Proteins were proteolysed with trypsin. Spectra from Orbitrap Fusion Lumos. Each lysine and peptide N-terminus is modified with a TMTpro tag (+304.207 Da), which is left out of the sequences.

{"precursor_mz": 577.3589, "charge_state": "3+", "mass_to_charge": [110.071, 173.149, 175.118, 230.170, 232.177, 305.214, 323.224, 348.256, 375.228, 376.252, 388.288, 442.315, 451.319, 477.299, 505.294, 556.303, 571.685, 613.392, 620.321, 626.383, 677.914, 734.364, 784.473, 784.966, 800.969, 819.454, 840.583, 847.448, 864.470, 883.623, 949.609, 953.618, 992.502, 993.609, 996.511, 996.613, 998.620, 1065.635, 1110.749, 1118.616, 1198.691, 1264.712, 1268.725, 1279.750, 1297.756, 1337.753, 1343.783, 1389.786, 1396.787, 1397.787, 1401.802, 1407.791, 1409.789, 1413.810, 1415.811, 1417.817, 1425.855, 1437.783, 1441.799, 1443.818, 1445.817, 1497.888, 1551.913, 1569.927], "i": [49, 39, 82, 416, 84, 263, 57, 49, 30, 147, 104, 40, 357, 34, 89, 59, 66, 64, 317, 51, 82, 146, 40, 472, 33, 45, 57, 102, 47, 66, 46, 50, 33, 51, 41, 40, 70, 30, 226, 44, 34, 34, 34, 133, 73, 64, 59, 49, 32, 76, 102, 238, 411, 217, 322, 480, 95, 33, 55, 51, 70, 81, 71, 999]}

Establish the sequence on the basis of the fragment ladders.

A precursor at m/z 577.3589 with charge 3+ means a neutral mass of 1729.055 Da.

y ladder (C-terminus first), start = water + proton (19.018):
y1 451.319: +432.301 = K(+304.21)
y2 883.623: +432.304 = K(+304.21)
y4 1110.749: +227.126 = a gap that may be A + R, or L/I + N, or Q + V (this step gives no order)
Last y -> MH+ (whole peptide): 619.31 = a gap that may be E + W, after taking off the terminal +304.21 (this step gives no order)

b ions: N-terminus first, starting mass one proton (1.007):
b1 376.252: +375.245 = A with the terminal +304.21
b2 505.294: +129.042 = E
b3 620.321: +115.027 = D
b4 734.364: +114.043 = N
b5 847.448: +113.084 = L/I
b6 1279.750: +432.302 = K(+304.21)
Gap from the last b ion to MH+ - H2O: 432.30 = K(+304.21)

matched_peptide = AEDNLKK; calculated_mass = 1729.056 Da. The ladders do not distinguish L from I.

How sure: confident, 99%
Marked peaks:
- 305.214: cleaved tag
- 348.256: a1
- 376.252: b1
- 442.315: y2 2+
- 451.319: y1
- 477.299: a2
- 505.294: b2
- 571.685: parent-NH3 3+
- 613.392: y5 2+
- 620.321: b3
- 677.914: y6 2+
- 734.364: b4
- 819.454: a5
- 847.448: b5
- 883.623: y2
- 1110.749: y4
- 1279.750: b6